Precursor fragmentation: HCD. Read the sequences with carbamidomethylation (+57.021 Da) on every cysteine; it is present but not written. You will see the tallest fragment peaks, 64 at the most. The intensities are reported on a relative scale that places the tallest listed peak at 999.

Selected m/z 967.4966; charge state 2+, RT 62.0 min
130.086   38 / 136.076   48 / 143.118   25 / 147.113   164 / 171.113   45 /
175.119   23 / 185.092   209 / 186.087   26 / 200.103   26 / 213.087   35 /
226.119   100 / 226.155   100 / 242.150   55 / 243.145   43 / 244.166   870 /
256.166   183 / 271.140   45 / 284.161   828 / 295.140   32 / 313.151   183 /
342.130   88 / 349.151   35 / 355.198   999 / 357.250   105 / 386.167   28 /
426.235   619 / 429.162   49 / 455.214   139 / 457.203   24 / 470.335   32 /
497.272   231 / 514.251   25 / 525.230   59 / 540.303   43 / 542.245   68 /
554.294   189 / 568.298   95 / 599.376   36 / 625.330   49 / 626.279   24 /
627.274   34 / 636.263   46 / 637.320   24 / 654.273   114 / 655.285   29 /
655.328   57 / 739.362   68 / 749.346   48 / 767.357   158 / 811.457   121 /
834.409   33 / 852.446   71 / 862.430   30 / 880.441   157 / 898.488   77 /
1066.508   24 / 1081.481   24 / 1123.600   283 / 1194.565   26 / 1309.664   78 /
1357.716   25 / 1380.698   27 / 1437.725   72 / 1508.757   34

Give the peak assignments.
147.113 is y1, 244.166 is y2, 357.250 is y3, 470.335 is y4, 599.376 is y5, 811.457 is y7, 898.488 is y8, 1123.600 is y10, 1309.664 is y12, 1380.698 is y13, 1437.725 is y14, 1508.757 is y15, 185.092 is b2, 284.161 is b3, 355.198 is b4, 426.235 is b5, 497.272 is b6, 554.294 is b7, 625.330 is b8, 130.086 is y1-NH3, 226.155 is y2-H2O, 256.166 is a3, 143.118 is internal-AV-CO, 171.113 is internal-AV, 186.087 is internal-GAG, 200.103 is internal-AAG, 213.087 is internal-PD, 226.119 is internal-PQ, 242.150 is internal-AVA, 271.140 is internal-AAAG, 295.140 is internal-PQS-H2O, 313.151 is internal-PQS, 342.130 is internal-PDE, 429.162 is internal-SPDE, 455.214 is internal-PDEL, 525.230 is internal-PQSPD, 568.298 is internal-PDELL, 654.273 is internal-PQSPDE

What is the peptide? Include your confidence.
(ac)-AAVAAAGAGEPQSPDELLPK
ID confidence: almost certain
Runners-up: nothing close